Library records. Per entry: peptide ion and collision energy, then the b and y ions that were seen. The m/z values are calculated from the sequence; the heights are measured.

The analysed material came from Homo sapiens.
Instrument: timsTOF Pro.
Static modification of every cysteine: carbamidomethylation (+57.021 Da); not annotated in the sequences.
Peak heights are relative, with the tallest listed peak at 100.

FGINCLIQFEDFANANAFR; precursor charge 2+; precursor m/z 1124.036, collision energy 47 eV
318.181 100 b3
393.224 54 y3
432.224 44 b4
578.305 40 y5
592.255 49 b5
692.347 93 y6
705.339 42 b6
763.385 79 y7
818.423 44 b7
910.453 68 y8
946.482 17 b8
1025.480 83 y9
1093.550 100 b9
1154.522 56 y10
1222.593 50 b10
1301.591 66 y11
1337.620 52 b11
1429.650 27 y12
1542.734 18 y13

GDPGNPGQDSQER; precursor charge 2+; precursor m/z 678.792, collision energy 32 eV
441.173 36 b5
762.338 35 y6
819.359 17 y7
916.412 100 y8
1087.476 14 y10

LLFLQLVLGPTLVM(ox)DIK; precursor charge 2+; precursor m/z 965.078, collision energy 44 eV
522.259 52 y4
615.386 19 b5
621.328 64 y5
728.471 55 b6
734.412 73 y6
1094.697 100 b10

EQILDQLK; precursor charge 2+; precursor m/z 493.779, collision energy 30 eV
258.108 100 b2
503.282 40 y4
616.366 36 y5
729.451 86 y6
857.509 34 y7

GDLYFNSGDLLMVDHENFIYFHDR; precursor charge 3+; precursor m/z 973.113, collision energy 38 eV
286.140 61 b3
449.203 67 b4
556.270 39 y8 2+
574.273 45 y4
596.271 38 b5
710.314 70 b6
737.337 7 y5
746.834 62 y11 2+
796.368 57 y12 2+
854.368 26 b8
861.888 46 y13 2+
960.925 42 b17 2+
974.972 19 y15 2+
1034.459 52 b18 2+
1060.997 49 y17 2+
1104.513 43 y18 2+
1161.534 63 y19 2+
1195.563 81 b11
1235.068 100 y20 2+
1240.575 79 y9
1316.600 54 y21 2+

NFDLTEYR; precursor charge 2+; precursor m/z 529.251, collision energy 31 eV
262.119 10 b2
338.182 67 y2
377.146 30 b3
467.225 26 y3
568.273 80 y4
681.357 69 y5
796.384 100 y6
943.452 40 y7